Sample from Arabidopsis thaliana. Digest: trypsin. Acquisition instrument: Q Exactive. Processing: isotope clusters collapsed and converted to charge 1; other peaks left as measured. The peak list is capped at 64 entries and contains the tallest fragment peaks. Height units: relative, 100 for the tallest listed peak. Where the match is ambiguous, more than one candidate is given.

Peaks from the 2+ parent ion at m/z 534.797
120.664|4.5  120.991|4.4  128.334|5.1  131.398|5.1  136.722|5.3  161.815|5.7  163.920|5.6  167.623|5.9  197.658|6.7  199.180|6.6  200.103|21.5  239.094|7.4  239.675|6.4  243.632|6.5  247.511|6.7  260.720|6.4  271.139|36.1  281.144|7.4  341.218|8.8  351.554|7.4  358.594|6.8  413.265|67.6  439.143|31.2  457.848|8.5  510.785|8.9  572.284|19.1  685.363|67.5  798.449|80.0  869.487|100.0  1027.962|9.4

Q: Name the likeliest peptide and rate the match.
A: AQALLSYFR [0.99]

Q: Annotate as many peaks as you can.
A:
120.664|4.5[unassigned]  120.991|4.4[unassigned]  128.334|5.1[unassigned]  131.398|5.1[unassigned]  136.722|5.3[unassigned]  161.815|5.7[unassigned]  163.920|5.6[unassigned]  167.623|5.9[unassigned]  197.658|6.7[unassigned]  199.180|6.6[unassigned]  200.103|21.5[b2]  239.094|7.4[unassigned]  239.675|6.4[unassigned]  243.632|6.5[unassigned]  247.511|6.7[unassigned]  260.720|6.4[unassigned]  271.139|36.1[b3]  281.144|7.4[unassigned]  341.218|8.8[unassigned]  351.554|7.4[unassigned]  358.594|6.8[unassigned]  413.265|67.6[unassigned]  439.143|31.2[unassigned]  457.848|8.5[unassigned]  510.785|8.9[unassigned]  572.284|19.1[y4]  685.363|67.5[y5]  798.449|80.0[y6]  869.487|100.0[y7]  1027.962|9.4[unassigned]

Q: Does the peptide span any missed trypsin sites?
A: It has none.

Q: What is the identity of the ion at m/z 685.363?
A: The peak at m/z 685.363 belongs to y5, i.e. the last 5 residues (LSYFR), charge 1+.

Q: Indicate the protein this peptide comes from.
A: U-box domain-containing protein 4 (PUB4, O22193), residues 808 to 816; the same sequence is also encoded elsewhere (other genes: 2).